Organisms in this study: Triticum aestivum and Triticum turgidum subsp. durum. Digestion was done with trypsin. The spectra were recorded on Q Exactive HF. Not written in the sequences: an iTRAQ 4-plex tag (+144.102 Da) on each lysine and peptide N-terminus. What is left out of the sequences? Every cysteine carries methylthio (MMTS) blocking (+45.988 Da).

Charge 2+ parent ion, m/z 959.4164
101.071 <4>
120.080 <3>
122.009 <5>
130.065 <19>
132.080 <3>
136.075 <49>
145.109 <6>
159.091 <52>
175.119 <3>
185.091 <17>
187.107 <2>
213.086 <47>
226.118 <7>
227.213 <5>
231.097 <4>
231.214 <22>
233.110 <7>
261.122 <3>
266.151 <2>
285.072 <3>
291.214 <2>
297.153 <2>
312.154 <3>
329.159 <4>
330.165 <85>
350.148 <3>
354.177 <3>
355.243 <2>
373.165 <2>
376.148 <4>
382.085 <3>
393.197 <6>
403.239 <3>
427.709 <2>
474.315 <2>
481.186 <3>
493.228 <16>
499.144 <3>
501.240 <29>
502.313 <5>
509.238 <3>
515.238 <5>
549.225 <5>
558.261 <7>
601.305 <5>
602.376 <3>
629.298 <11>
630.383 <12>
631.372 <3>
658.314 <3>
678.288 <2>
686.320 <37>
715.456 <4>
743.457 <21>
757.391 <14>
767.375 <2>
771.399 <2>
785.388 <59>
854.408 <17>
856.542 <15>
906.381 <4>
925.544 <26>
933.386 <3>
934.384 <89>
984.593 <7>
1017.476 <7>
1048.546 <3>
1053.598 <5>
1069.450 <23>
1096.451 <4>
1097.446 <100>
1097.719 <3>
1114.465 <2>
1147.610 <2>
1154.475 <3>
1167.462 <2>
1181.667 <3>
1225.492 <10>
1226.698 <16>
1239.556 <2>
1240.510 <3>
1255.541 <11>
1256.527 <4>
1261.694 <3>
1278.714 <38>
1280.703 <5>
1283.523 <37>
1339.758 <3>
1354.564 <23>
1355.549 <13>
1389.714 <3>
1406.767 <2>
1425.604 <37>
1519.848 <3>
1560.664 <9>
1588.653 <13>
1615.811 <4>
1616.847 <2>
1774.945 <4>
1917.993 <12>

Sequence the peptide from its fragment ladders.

Charge 2+ and m/z 959.4164 put the neutral mass of the precursor at 1916.818 Da.

y series, read from the C-terminus, starting from water plus a proton (19.018):
y2 233.110: +214.092 = a gap that could be D + V
y3 330.165: +97.055 = P
y4 493.228: +163.063 = Y
MH+ minus the last y ion: 1424.60 = an unassigned stretch

Stepping through the b ions from the N-terminus, beginning from a proton (1.007):
b(n) 501.240: +500.233 = an unassigned stretch
b(n) 558.261: +57.021 = G
b(n) 629.298: +71.037 = A
b(n) 686.320: +57.022 = G
b(n) 785.388: +99.068 = V
b(n) 934.384: +148.996 = C(+45.99)
b(n) 1097.446: +163.062 = Y
b(n) 1283.523: +186.077 = W
b(n) 1354.564: +71.041 = A
b(n) 1425.604: +71.040 = A
b(n) 1588.653: +163.049 = Y
Final b -> MH+ less water: 311.16 = an unassigned stretch

These steps get as far as [500.233 Da]GAGVCYWAAYP[214.092 Da], leaving the gaps open.

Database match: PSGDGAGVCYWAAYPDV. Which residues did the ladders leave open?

(+144.10)-PSGD accounts for the 500.233 gap (calc. 500.235).
DV accounts for the 214.092 gap (calc. 214.095).
Calculated mass 1916.820 Da; observed 1916.818 Da.

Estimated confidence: confident, 99%
Peak identities: 233.110 is y2 +DV; 330.165 is y3 +P; 493.228 is y4 +Y; 501.240 is b4; 558.261 is b5 +G; 629.298 is b6 +A; 686.320 is b7 +G; 785.388 is b8 +V; 934.384 is b9 +C; 1097.446 is b10 +Y; 1283.523 is b11 +W; 1354.564 is b12 +A; 1425.604 is b13 +A; 1588.653 is b14 +Y; 312.154 is y3-18; 767.375 is b8-18; 601.305 is a6; 757.391 is a8; 1069.450 is a10; 1560.664 is a14; 185.091 is int PD-28; 213.086 is int PD; 261.122 is int YP; 329.159 is int WAA; 350.148 is int YW; 376.148 is int YPD; 499.144 is int CYW; 136.075 is immonium Y; 159.091 is immonium W; 145.109 is whole tag